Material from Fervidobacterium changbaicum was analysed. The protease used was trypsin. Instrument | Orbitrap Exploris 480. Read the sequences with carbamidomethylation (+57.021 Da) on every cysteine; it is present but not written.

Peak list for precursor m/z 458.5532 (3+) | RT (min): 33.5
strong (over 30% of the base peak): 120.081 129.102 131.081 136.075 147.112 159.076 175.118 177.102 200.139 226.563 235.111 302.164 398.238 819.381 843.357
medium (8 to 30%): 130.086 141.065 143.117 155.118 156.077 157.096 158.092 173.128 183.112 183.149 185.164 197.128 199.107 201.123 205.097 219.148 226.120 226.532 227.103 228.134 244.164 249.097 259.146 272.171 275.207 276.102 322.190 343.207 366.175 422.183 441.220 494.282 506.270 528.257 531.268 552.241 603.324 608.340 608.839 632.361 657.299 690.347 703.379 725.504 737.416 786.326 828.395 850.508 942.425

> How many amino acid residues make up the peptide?
The peptide has 12 residues.

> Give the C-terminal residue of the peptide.
R, that is, arginine.

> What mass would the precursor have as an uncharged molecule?
Subtract 1.00728 from the m/z and multiply the result by 3: 1372.638 Da.

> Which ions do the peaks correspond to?
imm F: 120.081
y1-NH3: 158.092
y1: 175.118
a2: 200.139
b2: 228.134
y7²⁺: 422.183
y3: 441.220
y4: 528.257
y5: 657.299
b8-H2O: 828.395
y7: 843.357
y8: 942.425

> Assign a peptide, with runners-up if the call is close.
NLGFVGEESHER - secure

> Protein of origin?
ATP-dependent Clp protease ATP-binding subunit (CBS1_00650, A0ABX5QPS3), residues 678 to 689.

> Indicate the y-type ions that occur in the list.
y1, y3, y4, y5, y7 and y8.